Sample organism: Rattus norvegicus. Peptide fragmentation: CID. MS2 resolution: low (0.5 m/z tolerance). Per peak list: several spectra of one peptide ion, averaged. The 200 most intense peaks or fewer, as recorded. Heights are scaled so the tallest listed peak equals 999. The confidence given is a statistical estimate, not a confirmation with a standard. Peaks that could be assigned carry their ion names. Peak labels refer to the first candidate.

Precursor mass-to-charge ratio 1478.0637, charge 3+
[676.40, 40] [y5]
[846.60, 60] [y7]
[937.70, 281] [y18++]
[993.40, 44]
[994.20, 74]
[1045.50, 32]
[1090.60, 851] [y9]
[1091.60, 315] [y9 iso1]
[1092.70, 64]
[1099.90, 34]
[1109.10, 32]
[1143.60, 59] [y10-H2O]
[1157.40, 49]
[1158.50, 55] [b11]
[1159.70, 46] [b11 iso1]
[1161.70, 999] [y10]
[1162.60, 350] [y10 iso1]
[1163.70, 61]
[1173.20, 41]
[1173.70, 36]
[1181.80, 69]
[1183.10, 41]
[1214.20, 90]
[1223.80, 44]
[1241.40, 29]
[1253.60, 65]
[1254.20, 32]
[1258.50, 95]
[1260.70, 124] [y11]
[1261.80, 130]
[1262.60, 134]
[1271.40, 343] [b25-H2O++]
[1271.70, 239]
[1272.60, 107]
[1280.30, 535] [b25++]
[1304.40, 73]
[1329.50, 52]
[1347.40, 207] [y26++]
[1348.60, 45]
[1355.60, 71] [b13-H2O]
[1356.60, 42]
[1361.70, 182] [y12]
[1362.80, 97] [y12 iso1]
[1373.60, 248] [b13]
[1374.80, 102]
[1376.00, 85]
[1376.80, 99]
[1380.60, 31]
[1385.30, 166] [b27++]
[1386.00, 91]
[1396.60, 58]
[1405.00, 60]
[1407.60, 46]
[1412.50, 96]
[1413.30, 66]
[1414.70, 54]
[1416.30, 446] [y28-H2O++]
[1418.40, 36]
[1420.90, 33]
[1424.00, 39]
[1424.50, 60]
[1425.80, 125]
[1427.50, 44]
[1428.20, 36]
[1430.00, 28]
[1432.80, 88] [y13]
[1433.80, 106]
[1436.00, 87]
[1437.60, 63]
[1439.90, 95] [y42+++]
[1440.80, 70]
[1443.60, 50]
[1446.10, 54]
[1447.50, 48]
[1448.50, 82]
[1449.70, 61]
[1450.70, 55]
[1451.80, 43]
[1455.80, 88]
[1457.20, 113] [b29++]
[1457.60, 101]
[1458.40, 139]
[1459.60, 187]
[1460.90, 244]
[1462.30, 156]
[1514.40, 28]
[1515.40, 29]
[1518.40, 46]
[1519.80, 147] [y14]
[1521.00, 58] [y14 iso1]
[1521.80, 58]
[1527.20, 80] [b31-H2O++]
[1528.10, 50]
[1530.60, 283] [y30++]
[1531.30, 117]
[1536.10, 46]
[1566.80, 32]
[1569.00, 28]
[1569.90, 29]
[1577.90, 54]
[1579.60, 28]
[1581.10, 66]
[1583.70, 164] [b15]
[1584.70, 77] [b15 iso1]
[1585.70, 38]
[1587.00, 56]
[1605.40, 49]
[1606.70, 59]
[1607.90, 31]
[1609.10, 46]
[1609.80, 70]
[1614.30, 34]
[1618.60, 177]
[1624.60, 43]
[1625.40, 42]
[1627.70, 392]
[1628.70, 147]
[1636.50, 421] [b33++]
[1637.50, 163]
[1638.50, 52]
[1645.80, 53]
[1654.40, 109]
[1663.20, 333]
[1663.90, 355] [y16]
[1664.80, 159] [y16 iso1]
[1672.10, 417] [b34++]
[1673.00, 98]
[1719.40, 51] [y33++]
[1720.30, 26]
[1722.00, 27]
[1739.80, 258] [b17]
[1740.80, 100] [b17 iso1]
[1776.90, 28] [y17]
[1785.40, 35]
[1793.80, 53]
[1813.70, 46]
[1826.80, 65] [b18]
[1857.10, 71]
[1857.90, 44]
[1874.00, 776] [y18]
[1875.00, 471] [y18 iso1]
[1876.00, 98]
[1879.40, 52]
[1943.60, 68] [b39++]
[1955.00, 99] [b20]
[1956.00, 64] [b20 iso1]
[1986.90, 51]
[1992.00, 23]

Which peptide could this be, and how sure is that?
  DPEGAHISSTYNTPLGVSGADFQTLPIGSSATVAPFGLELVC[Carbamidomethyl]R (confidence 99%)

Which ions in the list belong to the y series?
y5, y7, y9, y10, y11, y12, y13, y14, y16, y17, y18, y26, y30, y33 and y42.

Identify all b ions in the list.
b11, b13, b15, b17, b18, b20, b25, b27, b29, b33, b34 and b39.

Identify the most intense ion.
Ion: y10. m/z: 1161.70. Corresponds to the last 10 residues (APFGLELVCR), charge 1+.